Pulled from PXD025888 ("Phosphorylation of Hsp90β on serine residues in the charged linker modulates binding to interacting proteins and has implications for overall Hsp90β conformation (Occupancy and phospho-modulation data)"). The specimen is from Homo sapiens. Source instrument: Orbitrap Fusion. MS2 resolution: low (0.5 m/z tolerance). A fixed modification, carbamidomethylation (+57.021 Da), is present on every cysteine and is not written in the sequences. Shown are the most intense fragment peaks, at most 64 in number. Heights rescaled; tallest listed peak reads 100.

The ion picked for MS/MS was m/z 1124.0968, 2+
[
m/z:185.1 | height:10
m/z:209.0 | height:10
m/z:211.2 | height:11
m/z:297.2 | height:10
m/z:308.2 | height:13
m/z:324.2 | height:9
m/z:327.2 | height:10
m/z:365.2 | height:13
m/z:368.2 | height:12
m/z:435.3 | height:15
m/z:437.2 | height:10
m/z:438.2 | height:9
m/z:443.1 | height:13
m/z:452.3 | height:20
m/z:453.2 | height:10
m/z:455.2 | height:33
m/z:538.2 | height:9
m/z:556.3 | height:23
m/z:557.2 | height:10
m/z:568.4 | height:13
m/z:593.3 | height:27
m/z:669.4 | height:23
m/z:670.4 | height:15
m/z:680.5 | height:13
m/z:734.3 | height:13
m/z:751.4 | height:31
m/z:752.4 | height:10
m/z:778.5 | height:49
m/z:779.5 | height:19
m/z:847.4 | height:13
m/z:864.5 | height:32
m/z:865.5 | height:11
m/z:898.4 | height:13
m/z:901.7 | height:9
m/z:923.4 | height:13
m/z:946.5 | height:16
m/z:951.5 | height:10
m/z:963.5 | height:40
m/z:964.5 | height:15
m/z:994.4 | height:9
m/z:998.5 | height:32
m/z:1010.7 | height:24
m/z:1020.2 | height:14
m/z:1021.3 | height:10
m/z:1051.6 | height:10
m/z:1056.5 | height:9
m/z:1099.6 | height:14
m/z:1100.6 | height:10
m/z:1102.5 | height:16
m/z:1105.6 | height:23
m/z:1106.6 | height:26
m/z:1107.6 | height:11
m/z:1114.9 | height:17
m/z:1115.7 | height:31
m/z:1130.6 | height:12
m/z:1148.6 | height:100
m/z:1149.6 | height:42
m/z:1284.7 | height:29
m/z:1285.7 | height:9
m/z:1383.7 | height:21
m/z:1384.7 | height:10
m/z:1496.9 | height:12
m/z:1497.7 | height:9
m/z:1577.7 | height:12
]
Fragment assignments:
y3 +AAK[+8.0142]: 297.2
y4 +A: 368.2
y6 +PQ: 593.3
y10: 1051.6
y11 +P: 1148.6
y12 +K[+8.0142]: 1284.7
y13 +V: 1383.7
y14 +I: 1496.9
y19²⁺: 1010.7
b3 +INH: 365.2
b4 +S: 452.3
b6 +NN: 680.5
b7 +A: 751.4
b8 +I: 864.5
b9 +V: 963.5
b10 +K[+8.0142]: 1099.6
b2-NH3: 211.2
b4-NH3: 435.3
b7-NH3: 734.3
b8-NH3: 847.4
b9-NH3: 946.5
b7 M+1: 752.4
b8 M+1: 865.5
b9 M+1: 964.5
b10 M+1: 1100.6
y11 M+1: 1149.6
y12 M+1: 1285.7
y13 M+1: 1384.7
y14 M+1: 1497.7
ID: INHSNNAIVK[+8.0142]PPEMTPQAAAK[+8.0142]
How sure: almost certain, 99%
PTMs: a heavy SILAC label on K10 and a heavy SILAC label on K21; Molecular formula: C84[13C]12H159N25[15N]4O30S; Calculated mass: 2246.1812 Da; Precursor mass error: -1.0 ppm; Share of listed intensity explained: 52%; Cleavages seen: 12 of 20; Source protein: Splicing regulatory glutamine/lysine-rich protein 1 (SREK1, Q8WXA9); Residues: 137-157; Neutral mass: 2246.179 Da; Residues whose order the peaks leave open: I1-N2, P12-T15, P16-Q17, A19-K21